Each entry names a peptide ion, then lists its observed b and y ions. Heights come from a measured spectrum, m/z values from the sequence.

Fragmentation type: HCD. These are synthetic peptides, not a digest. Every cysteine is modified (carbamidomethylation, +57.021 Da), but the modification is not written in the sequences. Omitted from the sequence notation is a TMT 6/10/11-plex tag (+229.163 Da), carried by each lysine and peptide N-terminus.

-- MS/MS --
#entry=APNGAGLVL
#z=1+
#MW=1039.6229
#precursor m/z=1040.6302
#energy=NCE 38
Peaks
231.170;3 y2
301.207;100 b1
398.260;6 b2
512.303;16 b3
569.324;20 b4
640.362;19 b5
697.383;35 b6
740.430;5 y8
810.467;23 b7
909.536;6 b8

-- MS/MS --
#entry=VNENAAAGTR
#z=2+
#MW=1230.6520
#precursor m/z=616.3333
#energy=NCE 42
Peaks
175.119;100 y1
276.167;11 y2
329.239;42 b1
333.188;10 y3
404.225;8 y4
443.282;20 b2
475.262;14 y5
546.299;12 y6
572.324;23 b3
660.342;21 y7
686.367;53 b4
757.404;49 b5
828.441;36 b6
899.478;18 b7
903.428;48 y9
956.500;13 b8

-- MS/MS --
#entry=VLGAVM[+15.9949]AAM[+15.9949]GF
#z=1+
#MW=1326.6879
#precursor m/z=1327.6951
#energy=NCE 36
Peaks
166.086;1 y1
223.108;1 y2
329.239;50 b1
370.143;3 y3
442.323;32 b2
499.344;53 b3
570.381;100 b4
669.450;69 b5
816.485;16 b6
887.522;8 b7
958.559;7 b8

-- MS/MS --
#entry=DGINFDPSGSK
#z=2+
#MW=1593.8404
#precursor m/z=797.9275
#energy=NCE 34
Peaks
345.197;25 b1
376.276;11 y1
402.219;14 b2
463.308;5 y2
515.303;15 b3
520.329;8 y3
607.361;5 y4
629.346;14 b4
704.414;100 y5
776.414;6 b5
819.441;8 y6
891.441;54 b6
966.509;3 y7
1080.552;4 y8
1250.658;2 y10

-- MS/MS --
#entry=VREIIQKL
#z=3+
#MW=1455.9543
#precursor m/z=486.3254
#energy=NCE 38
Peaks
132.102;14 y1
243.174;29 b2^2
245.184;2 y2^2
307.695;50 b3^2
329.239;17 b1
364.237;19 b4^2
420.779;21 b5^2
484.808;40 b6^2
489.360;100 y2
564.869;10 y7^2
617.418;100 y3
663.437;5 b7^2
727.466;10 b4
730.502;36 y4
840.550;12 b5
843.586;14 y5
968.609;14 b6
972.629;7 y6

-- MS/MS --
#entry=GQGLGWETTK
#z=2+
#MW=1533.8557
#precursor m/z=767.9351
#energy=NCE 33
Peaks
287.192;47 b1
376.276;95 y1
415.250;72 b2
472.272;69 b3
477.323;55 y2
578.371;100 y3
585.356;88 b4
642.377;63 b5
707.414;72 y4
828.457;47 b6
893.493;33 y5
950.514;84 y6
957.499;64 b7
1058.547;22 b8
1063.599;18 y7
1120.620;43 y8
1159.594;16 b9
1248.679;10 y9

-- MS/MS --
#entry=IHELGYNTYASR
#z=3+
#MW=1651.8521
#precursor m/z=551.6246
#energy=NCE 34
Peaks
175.119;39 y1
240.660;39 b2^2
262.151;8 y2
305.182;100 b3^2
333.188;23 y3
343.254;33 b1
361.724;34 b4^2
390.234;73 b5^2
480.313;64 b2
496.251;40 y4
528.787;10 b7^2
597.299;44 y5
609.356;66 b3
711.342;59 y6
722.440;12 b4
779.461;27 b5
874.405;18 y7
931.427;57 y8
942.525;5 b6
1044.511;9 y9

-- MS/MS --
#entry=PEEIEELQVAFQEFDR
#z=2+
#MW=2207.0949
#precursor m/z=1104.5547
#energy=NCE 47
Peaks
175.119;100 y1
290.146;9 y2
327.223;2 b1
437.214;21 y3
456.266;57 b2
566.257;6 y4
570.278;2 y9^2
585.308;85 b3
694.315;4 y5
698.392;32 b4
827.435;45 b5
841.384;5 y6
912.421;6 y7
956.477;50 b6
1011.489;2 y8
1069.562;13 b7
1139.548;1 y9
1197.620;6 b8
1252.632;3 y10
1296.688;1 b9
1381.675;2 y11

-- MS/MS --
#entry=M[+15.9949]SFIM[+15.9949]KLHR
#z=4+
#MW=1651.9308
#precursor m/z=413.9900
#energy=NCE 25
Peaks
156.593;1 y2^2
175.119;12 y1
213.135;2 y3^2
261.511;1 y4^3
310.523;5 y5^3
312.178;9 y2
348.218;10 y6^3
377.206;10 b1
391.764;36 y4^2
397.241;2 y7^3
425.262;12 y3
464.238;53 b2
465.281;100 y5^2
521.823;67 y6^2
595.357;3 y7^2
611.306;43 b3
614.845;4 b6^2
638.873;1 y8^2
671.387;1 b7^2
724.390;8 b4

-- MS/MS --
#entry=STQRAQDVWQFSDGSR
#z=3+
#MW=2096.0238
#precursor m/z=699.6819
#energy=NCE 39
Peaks
175.119;27 y1
262.151;2 y2
317.202;5 b1
319.172;100 y3
351.708;10 b4^2
387.227;2 b5^2
418.250;5 b2
434.199;4 y4
451.256;5 b6^2
508.770;81 b7^2
521.231;7 y5
546.308;6 b3
558.304;16 b8^2
651.344;9 b9^2
668.300;12 y6
715.373;19 b10^2
788.907;3 b11^2
796.358;8 y7
832.423;2 b12^2
889.937;11 b13^2
918.447;2 b14^2
961.963;3 b15^2
982.438;9 y8
1016.532;4 b7
1081.506;9 y9
1115.601;2 b8
1196.533;2 y10

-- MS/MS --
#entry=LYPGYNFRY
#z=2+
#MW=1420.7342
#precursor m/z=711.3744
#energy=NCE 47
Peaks
182.081;2 y1
338.182;3 y2
343.254;100 b1
485.251;6 y3
506.318;82 b2
599.294;8 y4
603.370;5 b3
660.392;57 b4
819.378;6 y6
823.455;8 b5
916.431;29 y7
937.498;10 b6
1079.495;4 y8

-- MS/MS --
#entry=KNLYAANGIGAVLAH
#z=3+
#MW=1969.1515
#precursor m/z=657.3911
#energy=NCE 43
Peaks
156.077;100 y1
227.114;22 y2
294.218;3 b1^2
340.198;4 y3
351.239;8 b2^2
407.781;15 b3^2
489.313;21 b4^2
524.831;26 b5^2
560.350;18 b6^2
587.428;5 b1
617.371;22 b7^2
645.882;40 b8^2
680.409;7 y7
701.471;4 b2
702.424;5 b9^2
730.935;11 b10^2
766.453;2 b11^2
814.555;3 b3
977.618;3 b4
1048.656;3 b5
1119.693;2 b6
1233.736;1 b7
1290.757;2 b8